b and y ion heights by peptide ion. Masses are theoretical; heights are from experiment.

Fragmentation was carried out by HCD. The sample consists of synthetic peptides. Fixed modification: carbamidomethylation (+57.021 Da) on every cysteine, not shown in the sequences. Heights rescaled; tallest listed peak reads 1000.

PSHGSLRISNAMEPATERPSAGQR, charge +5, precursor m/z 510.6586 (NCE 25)
175.119 <11> [y1]
350.521 <21> [b10 3+]
358.188 <7> [y10 3+]
374.200 <23> [b11 3+]
386.215 <18> [y7 2+]
390.539 <496> [y11 3+]
431.236 <8> [y4]
450.736 <25> [y8 2+]
460.894 <14> [b13 3+]
501.260 <205> [y9 2+]
518.268 <8> [y5]
525.278 <127> [b10 2+]
536.778 <112> [y10 2+]
560.797 <733> [b11 2+]
585.305 <1000> [y11 2+]
593.621 <9> [b17 3+]
626.317 <253> [b12 2+]
649.826 <139> [y12 2+]
690.838 <231> [b13 2+]
715.346 <12> [y13 2+]
1120.586 <9> [b11]

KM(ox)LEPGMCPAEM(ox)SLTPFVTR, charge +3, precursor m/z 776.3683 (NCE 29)
175.119 <172> [y1]
276.167 <101> [y2]
310.182 <190> [y5 2+]
518.264 <360> [b4]
619.356 <1000> [y5]
672.339 <171> [b6]
682.848 <462> [y12 2+]
720.404 <851> [y6]
803.379 <367> [b7]
833.488 <378> [y7]
905.420 <257> [y16 2+]
920.520 <660> [y8]
963.410 <473> [b8]
1067.555 <373> [y9]
1131.500 <137> [b10]
1196.598 <183> [y10]
1260.542 <75> [b11]
1267.635 <99> [y11]
1364.688 <171> [y12]

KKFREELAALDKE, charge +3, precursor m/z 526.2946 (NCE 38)
129.102 <1000> [b2 2+]
148.060 <128> [y1]
252.637 <3> [y4 2+]
257.197 <15> [b2]
276.155 <199> [y2]
288.155 <3> [y5 2+]
345.208 <3> [b5 2+]
391.182 <103> [y3]
409.730 <33> [b6 2+]
466.272 <70> [b7 2+]
501.790 <163> [b8 2+]
504.266 <48> [y4]
537.309 <229> [b9 2+]
560.367 <5> [b4]
575.304 <47> [y5]
587.309 <38> [y10 2+]
593.851 <53> [b10 2+]
646.341 <37> [y6]
651.364 <74> [b11 2+]
660.843 <82> [y11 2+]
689.409 <6> [b5]
715.412 <5> [b12 2+]
724.891 <80> [y12 2+]
759.425 <9> [y7]
818.452 <50> [b6]
931.536 <35> [b7]
1002.573 <31> [b8]
1073.610 <68> [b9]
1173.611 <87> [y10]
1186.694 <7> [b10]
1301.721 <18> [b11]